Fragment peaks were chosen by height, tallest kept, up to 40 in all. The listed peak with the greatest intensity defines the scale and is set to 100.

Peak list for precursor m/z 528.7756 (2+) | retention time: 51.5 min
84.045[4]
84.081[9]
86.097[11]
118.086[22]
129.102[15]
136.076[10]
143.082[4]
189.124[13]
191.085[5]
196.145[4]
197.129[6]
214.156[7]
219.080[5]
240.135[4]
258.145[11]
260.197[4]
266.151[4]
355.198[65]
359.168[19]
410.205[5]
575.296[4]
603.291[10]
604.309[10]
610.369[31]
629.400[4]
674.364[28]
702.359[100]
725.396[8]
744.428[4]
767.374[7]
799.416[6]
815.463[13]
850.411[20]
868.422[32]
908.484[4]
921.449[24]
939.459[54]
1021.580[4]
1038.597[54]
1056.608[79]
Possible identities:
1. KVFNDYTAV | likely, 80%
2. KASAVM[Oxidation]YTAV | long shot, 15%
Neutral mass: 1055.537 Da
Interpreted peaks under the best match:
* 939.459 = b8
* 868.422 = b7
* 921.449 = b8-H2O
* 118.086 = y1
* 850.411 = b7-H2O
* 189.124 = y2
* 604.309 = b5
* 136.076 = immonium Y
* 84.081 = immonium K-NH3
* 767.374 = b6

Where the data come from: The sample originates from Homo sapiens. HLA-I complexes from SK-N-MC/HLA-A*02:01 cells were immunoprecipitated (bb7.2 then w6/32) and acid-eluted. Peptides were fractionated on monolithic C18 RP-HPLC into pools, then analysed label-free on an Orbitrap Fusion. Sample details: run type: fraction series; strain: SK-N-MC expressing HLA-A*02:01; material: cells; health: Ewing sarcoma; treatment: untreated; extract: HLA class I peptides (bb7.2 immunoprecipitation); fraction: 7. These peptides were analyzed without prior protease digestion. The instrument was Orbitrap Fusion.